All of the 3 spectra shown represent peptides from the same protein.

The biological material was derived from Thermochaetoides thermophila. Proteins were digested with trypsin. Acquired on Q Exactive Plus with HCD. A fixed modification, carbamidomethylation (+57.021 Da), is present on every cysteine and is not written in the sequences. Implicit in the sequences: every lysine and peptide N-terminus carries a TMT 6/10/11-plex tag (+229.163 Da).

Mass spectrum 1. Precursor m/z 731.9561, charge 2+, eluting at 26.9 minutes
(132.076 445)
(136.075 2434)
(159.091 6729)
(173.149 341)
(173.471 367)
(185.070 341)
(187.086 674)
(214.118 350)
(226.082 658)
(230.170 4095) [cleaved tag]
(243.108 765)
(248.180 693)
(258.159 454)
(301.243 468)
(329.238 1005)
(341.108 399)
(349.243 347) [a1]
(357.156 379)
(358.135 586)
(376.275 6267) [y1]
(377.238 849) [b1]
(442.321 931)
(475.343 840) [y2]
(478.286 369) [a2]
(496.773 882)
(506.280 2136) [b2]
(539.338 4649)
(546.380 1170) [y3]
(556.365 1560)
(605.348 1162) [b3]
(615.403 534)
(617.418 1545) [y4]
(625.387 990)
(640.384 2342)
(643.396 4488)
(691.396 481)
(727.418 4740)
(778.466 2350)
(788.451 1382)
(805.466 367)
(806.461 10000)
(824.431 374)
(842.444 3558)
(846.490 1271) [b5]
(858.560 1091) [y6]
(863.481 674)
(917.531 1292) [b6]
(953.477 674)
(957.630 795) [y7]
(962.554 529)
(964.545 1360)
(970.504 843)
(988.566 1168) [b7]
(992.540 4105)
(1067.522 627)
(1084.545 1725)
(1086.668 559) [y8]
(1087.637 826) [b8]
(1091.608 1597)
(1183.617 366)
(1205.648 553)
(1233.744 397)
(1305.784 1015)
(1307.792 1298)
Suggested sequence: FEVQLAAVK [very high]

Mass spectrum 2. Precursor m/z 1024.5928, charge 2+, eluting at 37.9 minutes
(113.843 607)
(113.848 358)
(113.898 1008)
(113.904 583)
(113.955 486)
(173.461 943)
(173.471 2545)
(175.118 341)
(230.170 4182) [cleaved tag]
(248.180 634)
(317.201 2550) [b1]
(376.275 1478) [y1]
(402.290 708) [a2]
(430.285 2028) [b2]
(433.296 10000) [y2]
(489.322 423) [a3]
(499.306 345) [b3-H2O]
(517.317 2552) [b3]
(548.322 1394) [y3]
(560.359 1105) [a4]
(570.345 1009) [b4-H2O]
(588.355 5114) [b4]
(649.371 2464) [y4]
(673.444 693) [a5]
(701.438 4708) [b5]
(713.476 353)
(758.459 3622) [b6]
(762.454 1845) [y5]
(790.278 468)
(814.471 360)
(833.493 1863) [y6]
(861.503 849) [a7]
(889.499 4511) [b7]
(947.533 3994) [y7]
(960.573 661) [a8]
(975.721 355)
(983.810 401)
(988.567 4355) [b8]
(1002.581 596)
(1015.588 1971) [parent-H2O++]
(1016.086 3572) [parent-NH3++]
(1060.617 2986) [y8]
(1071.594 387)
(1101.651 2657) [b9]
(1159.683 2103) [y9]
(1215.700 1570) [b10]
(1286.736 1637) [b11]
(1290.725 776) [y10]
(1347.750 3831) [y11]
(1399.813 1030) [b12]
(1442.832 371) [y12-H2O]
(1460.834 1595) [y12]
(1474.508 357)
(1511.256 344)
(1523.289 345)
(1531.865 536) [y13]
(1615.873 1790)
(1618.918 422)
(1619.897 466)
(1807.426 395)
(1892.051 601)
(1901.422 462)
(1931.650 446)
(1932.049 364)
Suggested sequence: SLSALGMVINALTDGK [very high]

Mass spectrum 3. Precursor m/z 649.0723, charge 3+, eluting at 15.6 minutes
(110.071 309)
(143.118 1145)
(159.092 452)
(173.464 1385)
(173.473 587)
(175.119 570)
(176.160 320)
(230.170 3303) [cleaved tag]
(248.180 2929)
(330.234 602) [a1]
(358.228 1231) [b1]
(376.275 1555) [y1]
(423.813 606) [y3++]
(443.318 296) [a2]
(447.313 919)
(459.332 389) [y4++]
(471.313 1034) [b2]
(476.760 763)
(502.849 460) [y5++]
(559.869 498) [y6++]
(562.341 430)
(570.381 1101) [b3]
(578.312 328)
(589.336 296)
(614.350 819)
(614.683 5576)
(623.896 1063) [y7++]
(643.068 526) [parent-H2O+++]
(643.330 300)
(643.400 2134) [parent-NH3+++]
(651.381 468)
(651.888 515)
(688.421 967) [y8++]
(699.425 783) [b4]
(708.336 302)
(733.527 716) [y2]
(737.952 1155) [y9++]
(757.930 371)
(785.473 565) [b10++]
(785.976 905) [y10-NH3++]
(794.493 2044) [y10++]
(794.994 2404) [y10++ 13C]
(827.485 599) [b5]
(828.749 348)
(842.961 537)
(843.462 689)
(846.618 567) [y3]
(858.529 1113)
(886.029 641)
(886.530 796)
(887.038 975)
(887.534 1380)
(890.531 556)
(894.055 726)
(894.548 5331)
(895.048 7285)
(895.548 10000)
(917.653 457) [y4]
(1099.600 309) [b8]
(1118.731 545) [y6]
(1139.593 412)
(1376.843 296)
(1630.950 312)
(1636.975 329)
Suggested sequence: QLVEQNSALKK [very high]

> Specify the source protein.
Kinesin-like protein (CTHT_0034320, G0S663, Chaetomium thermophilum).

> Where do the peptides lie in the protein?
SLSALGMVINALTDGK (262-277), QLVEQNSALKK (806-816), FEVQLAAVK (853-861).

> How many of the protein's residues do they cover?
Coverage by residue: 36 of 939 (4%).